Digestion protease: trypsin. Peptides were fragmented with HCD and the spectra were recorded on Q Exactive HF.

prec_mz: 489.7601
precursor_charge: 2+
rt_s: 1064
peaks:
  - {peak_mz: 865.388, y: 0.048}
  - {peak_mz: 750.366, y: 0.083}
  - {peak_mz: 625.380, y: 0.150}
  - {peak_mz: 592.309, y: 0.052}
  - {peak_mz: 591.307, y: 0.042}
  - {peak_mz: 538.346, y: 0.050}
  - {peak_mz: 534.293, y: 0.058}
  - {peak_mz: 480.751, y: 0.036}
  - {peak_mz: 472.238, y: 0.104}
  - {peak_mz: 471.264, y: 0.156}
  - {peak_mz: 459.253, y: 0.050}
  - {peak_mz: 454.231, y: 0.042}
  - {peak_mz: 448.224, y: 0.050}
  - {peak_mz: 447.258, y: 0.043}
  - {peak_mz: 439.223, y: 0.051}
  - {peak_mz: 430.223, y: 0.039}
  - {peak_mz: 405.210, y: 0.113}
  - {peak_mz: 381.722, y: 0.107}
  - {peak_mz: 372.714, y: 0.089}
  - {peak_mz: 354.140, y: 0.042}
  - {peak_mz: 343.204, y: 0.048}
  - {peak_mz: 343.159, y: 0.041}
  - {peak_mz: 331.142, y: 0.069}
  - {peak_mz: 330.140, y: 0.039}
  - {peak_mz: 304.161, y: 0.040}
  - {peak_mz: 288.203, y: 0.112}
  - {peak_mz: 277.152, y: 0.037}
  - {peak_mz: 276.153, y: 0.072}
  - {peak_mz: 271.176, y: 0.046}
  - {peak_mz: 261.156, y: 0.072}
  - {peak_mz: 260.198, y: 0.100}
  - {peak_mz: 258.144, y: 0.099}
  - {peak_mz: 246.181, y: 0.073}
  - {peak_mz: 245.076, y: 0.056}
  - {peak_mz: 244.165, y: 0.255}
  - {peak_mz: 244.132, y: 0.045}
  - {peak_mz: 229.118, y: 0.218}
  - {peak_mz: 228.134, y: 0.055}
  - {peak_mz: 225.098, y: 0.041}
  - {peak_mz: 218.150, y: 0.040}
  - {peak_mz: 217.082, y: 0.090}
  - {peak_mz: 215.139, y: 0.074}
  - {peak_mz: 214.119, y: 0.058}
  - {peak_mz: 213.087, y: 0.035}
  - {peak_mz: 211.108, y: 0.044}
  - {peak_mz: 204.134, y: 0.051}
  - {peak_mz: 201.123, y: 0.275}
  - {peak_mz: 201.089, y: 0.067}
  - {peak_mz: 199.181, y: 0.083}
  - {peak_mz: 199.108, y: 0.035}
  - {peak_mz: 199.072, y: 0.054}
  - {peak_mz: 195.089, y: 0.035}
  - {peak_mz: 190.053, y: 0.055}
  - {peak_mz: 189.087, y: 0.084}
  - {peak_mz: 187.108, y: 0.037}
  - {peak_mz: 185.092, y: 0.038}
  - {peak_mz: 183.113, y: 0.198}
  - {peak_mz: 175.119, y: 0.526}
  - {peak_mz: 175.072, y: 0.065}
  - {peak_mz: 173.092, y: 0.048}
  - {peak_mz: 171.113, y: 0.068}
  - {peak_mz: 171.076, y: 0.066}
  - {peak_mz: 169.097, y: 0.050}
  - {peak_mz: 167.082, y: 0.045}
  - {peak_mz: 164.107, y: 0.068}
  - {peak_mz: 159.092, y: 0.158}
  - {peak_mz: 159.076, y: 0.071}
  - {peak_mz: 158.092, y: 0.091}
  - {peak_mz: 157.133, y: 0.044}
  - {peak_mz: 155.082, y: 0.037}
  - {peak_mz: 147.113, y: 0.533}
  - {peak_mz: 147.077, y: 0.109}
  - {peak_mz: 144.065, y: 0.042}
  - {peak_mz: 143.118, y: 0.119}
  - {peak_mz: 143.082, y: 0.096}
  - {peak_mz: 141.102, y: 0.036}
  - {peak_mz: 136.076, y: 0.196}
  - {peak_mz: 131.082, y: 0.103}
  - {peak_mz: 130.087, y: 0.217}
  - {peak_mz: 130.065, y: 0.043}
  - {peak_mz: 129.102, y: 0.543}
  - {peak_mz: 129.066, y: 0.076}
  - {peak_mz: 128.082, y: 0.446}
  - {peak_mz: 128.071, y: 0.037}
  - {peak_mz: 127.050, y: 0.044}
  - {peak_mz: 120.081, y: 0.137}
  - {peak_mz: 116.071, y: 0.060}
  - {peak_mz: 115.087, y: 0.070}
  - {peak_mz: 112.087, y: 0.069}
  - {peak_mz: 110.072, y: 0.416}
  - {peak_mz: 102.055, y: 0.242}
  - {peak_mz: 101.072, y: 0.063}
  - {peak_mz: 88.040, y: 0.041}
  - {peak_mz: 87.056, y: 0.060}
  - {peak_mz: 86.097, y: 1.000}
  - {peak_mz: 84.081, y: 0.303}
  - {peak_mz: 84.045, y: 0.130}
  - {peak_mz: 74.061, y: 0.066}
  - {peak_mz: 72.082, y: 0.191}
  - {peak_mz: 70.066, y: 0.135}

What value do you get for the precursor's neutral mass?
It is 977.506 Da, since (m/z − 1.00728) × 2 gives that value.

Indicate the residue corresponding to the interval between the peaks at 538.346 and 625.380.
Taking the difference yields 87.034, in agreement with serine (S), residue mass 87.032.

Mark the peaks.
| m/z | ion |
|---|---|
| 74.061 | a1 |
| 86.097 | Imm-L/I |
| 88.040 | Imm-D |
| 110.072 | Imm-H |
| 112.087 | Imm-R-NH3 |
| 158.092 | y1-NH3 |
| 175.119 | y1 |
| 189.087 | a2 |
| 199.072 | b2-H2O |
| 217.082 | b2 |
| 271.176 | y2-NH3 |
| 288.203 | y2 |
| 354.140 | b3 |
| 372.714 | y6-H2O++ |
| 381.722 | y6++ |
| 480.751 | prec-H2O++ |
| 538.346 | y4 |
| 625.380 | y5 |

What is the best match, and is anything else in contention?
TDHSLHIR
Probability: 0.95

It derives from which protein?
Fibronectin type-III domain-containing protein (let-805, Q9UB28, Caenorhabditis elegans), residues 2236 to 2243.

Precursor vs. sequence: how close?
Since the calculated m/z is 489.7594, the error works out to +1.4 ppm.

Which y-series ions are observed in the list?
y1, y2, y4, y5 and y6.